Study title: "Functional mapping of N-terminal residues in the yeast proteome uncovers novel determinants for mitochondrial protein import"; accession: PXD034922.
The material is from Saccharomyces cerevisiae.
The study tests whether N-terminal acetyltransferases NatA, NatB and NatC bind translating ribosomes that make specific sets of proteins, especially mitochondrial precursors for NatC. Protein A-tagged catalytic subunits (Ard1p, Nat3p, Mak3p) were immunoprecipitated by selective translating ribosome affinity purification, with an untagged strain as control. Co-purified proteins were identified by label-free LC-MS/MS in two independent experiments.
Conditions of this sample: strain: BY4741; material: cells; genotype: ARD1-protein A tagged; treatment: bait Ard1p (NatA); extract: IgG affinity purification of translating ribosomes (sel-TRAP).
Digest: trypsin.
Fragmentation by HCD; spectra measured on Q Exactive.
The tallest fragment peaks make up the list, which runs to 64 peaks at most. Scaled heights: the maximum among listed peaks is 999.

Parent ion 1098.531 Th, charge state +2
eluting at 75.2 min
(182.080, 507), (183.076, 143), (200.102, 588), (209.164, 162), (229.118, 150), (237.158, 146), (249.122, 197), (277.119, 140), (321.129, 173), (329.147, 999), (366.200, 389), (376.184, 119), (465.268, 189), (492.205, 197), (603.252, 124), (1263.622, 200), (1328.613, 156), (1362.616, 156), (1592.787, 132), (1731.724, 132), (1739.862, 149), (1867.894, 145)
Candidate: AQEYIDAALDHTPTLVEFY
Match confidence: 90%
Modified residues: none
Chemical formula: C101H146N22O33
Cleavages seen: 6 of 18
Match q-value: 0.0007
Species: Saccharomyces cerevisiae
Observed mass: 2195.047 Da
Order not fixed by the main ion series: A1-Q2, I5-T12, P13-E17
Peak annotations:
(182.080, 507) = y1, (183.076, 143) = b2-NH3, (200.102, 588) = b2, (209.164, 162) = unknown, (229.118, 150) = int ID, (237.158, 146) = unknown, (249.122, 197) = int EF-CO, (277.119, 140) = int EF, (321.129, 173) = unknown, (329.147, 999) = b3, (366.200, 389) = unknown, (376.184, 119) = int VEF, (465.268, 189) = unknown, (492.205, 197) = b4, (603.252, 124) = unknown, (1263.622, 200) = unknown, (1328.613, 156) = b12, (1362.616, 156) = unknown, (1592.787, 132) = unknown, (1731.724, 132) = unknown, (1739.862, 149) = unknown, (1867.894, 145) = b17